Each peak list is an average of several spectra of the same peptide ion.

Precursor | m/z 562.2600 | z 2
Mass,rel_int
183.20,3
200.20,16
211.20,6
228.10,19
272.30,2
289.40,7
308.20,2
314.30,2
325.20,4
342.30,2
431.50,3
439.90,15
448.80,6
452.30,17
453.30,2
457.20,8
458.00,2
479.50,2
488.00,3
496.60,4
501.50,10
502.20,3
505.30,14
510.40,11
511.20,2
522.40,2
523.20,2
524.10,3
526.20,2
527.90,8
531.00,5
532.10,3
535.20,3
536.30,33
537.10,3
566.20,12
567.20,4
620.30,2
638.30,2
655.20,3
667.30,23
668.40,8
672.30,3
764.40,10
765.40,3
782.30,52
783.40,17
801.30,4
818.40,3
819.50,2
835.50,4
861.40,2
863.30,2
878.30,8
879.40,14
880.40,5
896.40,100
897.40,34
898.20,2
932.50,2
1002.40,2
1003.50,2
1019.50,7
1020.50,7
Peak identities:
  452.30 y3 +YNR
  566.20 y4 +N
  667.30 y5 +T
  782.30 y6 +D
  896.40 y7 +N
  448.80 y7 2+
  505.30 y8 2+ +L
  228.10 b2 +NL
  457.20 b4 +ND
  672.30 b6 +TN
  764.40 y6-H2O
  878.30 y7-H2O
  879.40 y7-NH3
  439.90 y7-H2O 2+
  211.20 b2-NH3
  655.20 b6-NH3
  818.40 b7-NH3
  200.20 a2
  453.30 y3 isotope
  567.20 y4 isotope
  668.40 y5 isotope
  783.40 y6 isotope
  819.50 b7-NH3 isotope
  880.40 y7-NH3 isotope
  897.40 y7 isotope
Putative IDs:
#1 NLNDTNYNR: 99%
Molecular formula: C45H70N16O18; Explained intensity: 71%; From protein: Putative acyl-CoA thioester hydrolase YbhC (ybhC, P46130); Protein positions: 400-408; Order not fixed by the main ion series: Y7-R9

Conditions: The sample comes from Escherichia coli. The peptide ions were fragmented by CID. The fragment scans are low resolution (about ±0.5 m/z).